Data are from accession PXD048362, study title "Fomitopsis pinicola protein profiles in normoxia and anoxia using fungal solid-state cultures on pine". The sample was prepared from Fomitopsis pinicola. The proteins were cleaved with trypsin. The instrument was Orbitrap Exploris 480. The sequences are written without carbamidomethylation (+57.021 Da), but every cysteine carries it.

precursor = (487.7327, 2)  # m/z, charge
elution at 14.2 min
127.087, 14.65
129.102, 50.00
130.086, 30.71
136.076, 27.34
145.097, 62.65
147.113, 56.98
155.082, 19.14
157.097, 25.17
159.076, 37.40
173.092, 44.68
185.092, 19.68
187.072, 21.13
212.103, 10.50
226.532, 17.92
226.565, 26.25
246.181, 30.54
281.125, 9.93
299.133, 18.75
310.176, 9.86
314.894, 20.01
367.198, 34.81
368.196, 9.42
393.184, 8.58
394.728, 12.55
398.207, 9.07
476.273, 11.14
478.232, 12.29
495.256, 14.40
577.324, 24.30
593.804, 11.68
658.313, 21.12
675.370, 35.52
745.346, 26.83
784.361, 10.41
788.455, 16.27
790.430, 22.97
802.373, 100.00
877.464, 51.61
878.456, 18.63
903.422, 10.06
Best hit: ATGSYQGYK - 0.99
Mods: none; Formula: C43H63N11O15; Calculated monoisotopic mass: 973.4505 Da; Precursor error: +0.3 ppm; Intensity explained: 57%; Bonds covered: 7 of 8; Residues the ladder does not order: S4-Y5
Fragment matches:
ion	m/z
y1-H2O	129.102
y1-NH3	130.086
Y immonium	136.076
a2	145.097
y1	147.113
b2-H2O	155.082
internal TG	159.076
b2	173.092
b3-H2O	212.103
b4-H2O	299.133
y2	310.176
y3	367.198
y4-NH3	478.232
y4	495.256
y6	745.346
y7-H2O	784.361
y7	802.373
y8	903.422